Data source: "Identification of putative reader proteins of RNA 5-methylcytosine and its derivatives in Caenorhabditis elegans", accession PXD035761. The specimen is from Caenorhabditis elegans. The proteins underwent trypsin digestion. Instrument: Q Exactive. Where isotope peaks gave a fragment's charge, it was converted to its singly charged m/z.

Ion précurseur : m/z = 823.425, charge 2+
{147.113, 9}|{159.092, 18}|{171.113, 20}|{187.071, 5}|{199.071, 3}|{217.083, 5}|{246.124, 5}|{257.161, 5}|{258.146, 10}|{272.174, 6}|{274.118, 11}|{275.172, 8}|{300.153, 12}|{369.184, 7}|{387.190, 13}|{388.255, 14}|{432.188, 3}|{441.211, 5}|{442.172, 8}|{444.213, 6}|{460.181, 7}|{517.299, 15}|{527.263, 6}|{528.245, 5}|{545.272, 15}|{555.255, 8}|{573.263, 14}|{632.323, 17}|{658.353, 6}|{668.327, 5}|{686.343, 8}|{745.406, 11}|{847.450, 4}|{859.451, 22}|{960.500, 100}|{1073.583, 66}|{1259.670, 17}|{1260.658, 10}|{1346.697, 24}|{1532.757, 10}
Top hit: IGESWITNLDELQK (99%)
PTMs: none
Explained intensity: 88%
Source protein: Alpha-1,4 glucan phosphorylase (pygl-1, Q9N5U1)
Position in protein: 545-558
Organism: Caenorhabditis elegans
Neutral mass: 1644.835 Da
Peaks accounted for: 147.113 (y1) | 159.092 (W immonium) | 171.113 (b2) | 187.071 (int GE) | 199.071 (int ES-H2O) | 217.083 (int ES) | 246.124 (int SW-CO) | 257.161 (y2-H2O) | 258.146 (y2-NH3) | 274.118 (int SW) | 275.172 (y2) | 300.153 (b3) | 387.190 (b4) | 388.255 (y3) | 460.181 (int GESW) | 517.299 (y4) | 545.272 (a5) | 555.255 (b5-H2O) | 573.263 (b5) | 632.323 (y5) | 658.353 (a6) | 686.343 (b6) | 745.406 (y6) | 859.451 (y7) | 960.500 (y8) | 1073.583 (y9) | 1259.670 (y10) | 1346.697 (y11) | 1532.757 (y13)